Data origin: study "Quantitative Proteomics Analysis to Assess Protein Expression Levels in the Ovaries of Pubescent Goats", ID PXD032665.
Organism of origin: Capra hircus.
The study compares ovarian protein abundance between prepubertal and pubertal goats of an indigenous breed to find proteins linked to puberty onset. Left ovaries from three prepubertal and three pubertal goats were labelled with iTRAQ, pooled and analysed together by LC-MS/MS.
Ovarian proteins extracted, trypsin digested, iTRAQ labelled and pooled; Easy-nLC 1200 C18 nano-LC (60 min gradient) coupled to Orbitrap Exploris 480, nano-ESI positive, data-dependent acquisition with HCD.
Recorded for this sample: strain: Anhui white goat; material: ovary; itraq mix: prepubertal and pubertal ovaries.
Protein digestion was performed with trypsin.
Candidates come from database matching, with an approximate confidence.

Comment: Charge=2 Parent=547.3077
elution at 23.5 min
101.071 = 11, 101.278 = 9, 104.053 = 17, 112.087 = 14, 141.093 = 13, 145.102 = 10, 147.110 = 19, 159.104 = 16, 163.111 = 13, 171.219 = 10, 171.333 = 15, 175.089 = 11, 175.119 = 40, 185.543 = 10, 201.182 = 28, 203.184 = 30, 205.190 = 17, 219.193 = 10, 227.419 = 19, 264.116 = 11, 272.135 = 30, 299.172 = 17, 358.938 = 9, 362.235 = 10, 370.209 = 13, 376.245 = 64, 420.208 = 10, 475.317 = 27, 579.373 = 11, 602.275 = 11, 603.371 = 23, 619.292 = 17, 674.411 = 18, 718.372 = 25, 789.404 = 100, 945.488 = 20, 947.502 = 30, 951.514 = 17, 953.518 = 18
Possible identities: {"[+304.2054]-AVQAMNR": "95%"}
PTMs: an iTRAQ 8-plex tag on the N-terminus; Monoisotopic mass: 1092.6017 Da; Precursor mass error: -0.7 ppm; Backbone bonds with an ion: 5 of 6; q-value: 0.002; Neutral mass: 1092.601 Da; Stretches of unproven order: M5-N6
Fragment annotation: 376.25 = b1 | 175.12 = y1 | 272.14 = y2-NH3 | 475.32 = b2 | 718.37 = y6 | 603.37 = b3 | 674.41 = b4 | 619.29 = y5 | 104.05 = imm(M) | 299.17 = int. VQA | 112.09 = imm(R-NH3) | 101.07 = imm(Q) | 602.28 = y5-NH3 | 420.21 = y3